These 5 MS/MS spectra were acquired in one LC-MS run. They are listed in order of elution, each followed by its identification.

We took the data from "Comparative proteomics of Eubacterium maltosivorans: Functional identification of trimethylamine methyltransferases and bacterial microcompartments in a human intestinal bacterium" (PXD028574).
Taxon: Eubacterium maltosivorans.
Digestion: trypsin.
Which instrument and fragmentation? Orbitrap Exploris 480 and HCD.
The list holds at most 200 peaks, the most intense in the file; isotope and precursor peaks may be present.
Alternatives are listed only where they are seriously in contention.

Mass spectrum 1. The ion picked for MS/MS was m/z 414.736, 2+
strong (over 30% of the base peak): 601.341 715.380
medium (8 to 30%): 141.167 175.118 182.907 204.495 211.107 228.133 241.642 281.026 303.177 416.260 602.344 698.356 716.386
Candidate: INGQIQR
How sure: 0.99
From protein: Ribosome-binding factor A (rbfA, A0A2A5T9X4); Neutral mass: 827.457 Da
Ions assigned:
mz,ion
175.118,y1
211.107,b2-NH3
228.133,b2
303.177,y2
601.341,y5
602.344,y5 isotope
698.356,y6-NH3
715.380,y6
716.386,y6 isotope

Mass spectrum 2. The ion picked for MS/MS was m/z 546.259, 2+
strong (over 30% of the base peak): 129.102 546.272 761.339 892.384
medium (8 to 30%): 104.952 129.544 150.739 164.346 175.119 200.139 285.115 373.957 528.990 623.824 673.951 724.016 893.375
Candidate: AKMDDLNER
How sure: 0.90
From protein: UDP-N-acetylenolpyruvoylglucosamine reductase (murB, A0A4P9C768); Neutral mass: 1090.503 Da
Ions assigned:
mz,ion
175.119,y1
200.139,b2
761.339,y6
892.384,y7

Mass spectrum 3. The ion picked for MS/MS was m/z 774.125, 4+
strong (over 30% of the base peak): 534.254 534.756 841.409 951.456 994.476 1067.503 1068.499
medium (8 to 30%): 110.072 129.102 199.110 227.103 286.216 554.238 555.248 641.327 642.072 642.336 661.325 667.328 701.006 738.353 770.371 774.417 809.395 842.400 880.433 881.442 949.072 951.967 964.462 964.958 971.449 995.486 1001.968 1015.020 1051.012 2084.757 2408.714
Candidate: DVAMHIAAANPTYVSKEEVPEAEVEHEK
How sure: 0.90
From protein: Elongation factor Ts (tsf, A0A2A5TA19); Neutral mass: 3092.471 Da
Ions assigned:
mz,ion
110.072,H immonium
129.102,y1-H2O
227.103,int. PE
534.254,y9 2+
534.756,y9 2+ isotope
554.238,b5
641.327,y5
642.336,y5 isotope
667.328,b6
738.353,b7
770.371,y6
809.395,b8
841.409,y7
880.433,b9
881.442,b9 isotope
951.456,y16 2+
964.462,b18 2+
964.958,b18 2+ isotope
994.476,b10
995.486,b10 isotope
1001.968,y17 2+
1067.503,y9
1068.499,y9 isotope

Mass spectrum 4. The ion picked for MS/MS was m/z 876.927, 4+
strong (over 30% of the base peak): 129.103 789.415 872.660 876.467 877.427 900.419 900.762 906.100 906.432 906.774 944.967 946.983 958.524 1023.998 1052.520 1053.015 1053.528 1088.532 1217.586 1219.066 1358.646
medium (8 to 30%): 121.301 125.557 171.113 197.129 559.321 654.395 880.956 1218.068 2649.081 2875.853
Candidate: IGAFGLTEPNAGSDAGGTETTAIDKGDHYLLNGNK
How sure: 0.90
From protein: Acyl-CoA dehydrogenase (CPZ25_000965, A0A4V1GLI8); Neutral mass: 3503.679 Da
Ions assigned:
mz,ion
129.103,y1-H2O
171.113,b2
559.321,b6
789.415,b8
872.660,precursor-NH3 4+
906.100,y27 3+
906.432,y27 3+ isotope
906.774,y27 3+ 2nd isotope
944.967,y17 2+
958.524,y8
1023.998,y19 2+
1052.520,y20 2+
1053.015,y20 2+ isotope
1088.532,y32 3+
1217.586,y24 2+
1358.646,y27 2+

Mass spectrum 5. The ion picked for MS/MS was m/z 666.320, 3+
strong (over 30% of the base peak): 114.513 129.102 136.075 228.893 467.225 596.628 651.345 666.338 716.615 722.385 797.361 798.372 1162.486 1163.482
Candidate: KGYPGYMYSDLAALYER
How sure: 0.90
From protein: V-type ATP synthase beta chain (atpB, A0A4P9C7M2); Neutral mass: 1995.938 Da
Ions assigned:
mz,ion
136.075,Y immonium
467.225,y3
651.345,y5
722.385,y6
797.361,b7
1162.486,b10
1163.482,b10 isotope